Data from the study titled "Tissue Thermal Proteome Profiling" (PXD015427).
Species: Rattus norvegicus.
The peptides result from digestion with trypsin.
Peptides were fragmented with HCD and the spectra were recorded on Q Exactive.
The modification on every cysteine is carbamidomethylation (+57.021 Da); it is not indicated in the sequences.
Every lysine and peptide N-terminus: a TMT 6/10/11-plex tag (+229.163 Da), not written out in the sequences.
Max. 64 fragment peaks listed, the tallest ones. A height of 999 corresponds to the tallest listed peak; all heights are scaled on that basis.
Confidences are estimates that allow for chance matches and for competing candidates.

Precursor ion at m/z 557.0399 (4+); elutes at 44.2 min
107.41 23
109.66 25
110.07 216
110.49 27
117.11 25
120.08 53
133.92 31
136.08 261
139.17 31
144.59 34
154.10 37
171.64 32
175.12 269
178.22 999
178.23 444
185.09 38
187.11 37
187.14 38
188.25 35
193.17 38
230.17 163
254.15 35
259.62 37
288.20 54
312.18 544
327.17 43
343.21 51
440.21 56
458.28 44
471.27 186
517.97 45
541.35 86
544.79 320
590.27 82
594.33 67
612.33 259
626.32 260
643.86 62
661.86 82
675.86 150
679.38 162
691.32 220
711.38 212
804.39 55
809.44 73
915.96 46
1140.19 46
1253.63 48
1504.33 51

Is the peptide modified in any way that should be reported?
Yes, the peptide has oxidation on M7.

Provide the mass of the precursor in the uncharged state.
Computed: 2224.130 Da. Method: (m/z − 1.00728) × 4.

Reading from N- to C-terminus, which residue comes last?
Arginine (R).

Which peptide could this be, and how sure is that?
VEVRPMM(ox)YVALTYDHR
Confidence in the match: highly likely
Runners-up: VEVRPM(ox)MYVALTYDHR (less likely)
Same sequence; the site is what is uncertain.

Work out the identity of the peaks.
110.07	imm. H
136.08	imm. Y
175.12	y1
230.17	tag ion
312.18	y2
458.28	b2
471.27	b6++
544.79	b7++
590.27	y4
626.32	b8++
675.86	b9++
691.32	y5
711.38	b10++
804.39	y6
809.44	b12-H2O++

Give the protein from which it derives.
Dihydrolipoyllysine-residue succinyltransferase component of 2-oxoglutarate dehydrogenase complex, mitochondrial (Dlst, Q01205), residues 411 to 426.